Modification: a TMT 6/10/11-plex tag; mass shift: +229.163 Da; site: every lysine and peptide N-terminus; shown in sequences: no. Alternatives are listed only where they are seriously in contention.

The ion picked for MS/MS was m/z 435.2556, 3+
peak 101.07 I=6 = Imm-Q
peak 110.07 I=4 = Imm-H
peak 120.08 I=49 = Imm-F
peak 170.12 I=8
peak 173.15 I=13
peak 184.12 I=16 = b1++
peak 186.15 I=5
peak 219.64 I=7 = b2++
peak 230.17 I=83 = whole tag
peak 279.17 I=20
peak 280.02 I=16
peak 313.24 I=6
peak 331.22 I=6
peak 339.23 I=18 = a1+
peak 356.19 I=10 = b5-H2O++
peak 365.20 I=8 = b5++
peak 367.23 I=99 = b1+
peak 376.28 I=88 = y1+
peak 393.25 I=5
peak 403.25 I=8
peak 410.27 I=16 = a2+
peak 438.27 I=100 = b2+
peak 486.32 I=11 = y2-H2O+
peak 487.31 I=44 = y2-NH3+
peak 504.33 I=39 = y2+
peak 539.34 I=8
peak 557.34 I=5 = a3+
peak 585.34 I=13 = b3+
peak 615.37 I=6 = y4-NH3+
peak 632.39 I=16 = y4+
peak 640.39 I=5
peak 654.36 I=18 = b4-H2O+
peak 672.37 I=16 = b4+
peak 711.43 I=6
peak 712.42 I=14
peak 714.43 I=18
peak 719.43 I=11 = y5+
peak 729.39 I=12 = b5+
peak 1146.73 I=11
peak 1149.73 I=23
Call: HAFSGAQK
Est. probability: 99%
PTMs: only the fixed ones | Formula: C53[13C]8H96N14[15N]2O15 | Theoretical neutral mass: 1302.7450 Da | Precursor error: -0.0 ppm | Intensity explained: 80% | Cleavages seen: 7 of 7 | Precursor neutral mass: 1302.745 Da | Residues whose order the peaks leave open: none

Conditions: Sampled organism(s): Canis lupus familiaris. Time-resolved APEX2 proximity proteomics of ZO-1 in MDCK-II cells after a calcium switch, to follow how tight junction composition changes during belt assembly. Samples are compared with the calcium-depleted state (time zero) using TMT10plex labelling. Conditions of this sample: strain: MDCK-II. enzyme=trypsin. For these measurements the instrument was Orbitrap Fusion Lumos.